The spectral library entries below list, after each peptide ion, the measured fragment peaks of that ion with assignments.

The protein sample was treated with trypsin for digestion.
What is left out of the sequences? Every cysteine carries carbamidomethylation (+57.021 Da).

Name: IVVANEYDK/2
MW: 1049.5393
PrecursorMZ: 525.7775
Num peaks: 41
82.53 2
84.04 17 imm(E-H2O)
84.08 13 imm(K-NH3)
86.10 100 imm(L/I)
102.06 6 imm(E)
105.19 2
108.58 2
110.07 17
129.10 17 y1-H2O
130.09 13 y1-NH3
143.12 33 internal VA-CO
147.11 20 y1
167.08 4
171.11 4 internal VA
176.28 2
185.17 77 a2
188.08 2
195.08 6
212.16 3
213.09 5
213.16 22 b2
231.10 15
241.08 16
245.05 3
263.07 4
312.23 4 b3
346.11 3
361.24 5
365.18 3
383.19 12
425.20 4 y3
476.27 9
534.23 3
559.31 16
623.30 32
668.29 11 y5
729.42 5
739.32 14 y6
793.41 5
814.91 3
838.40 17 y7
Probability correct: 99%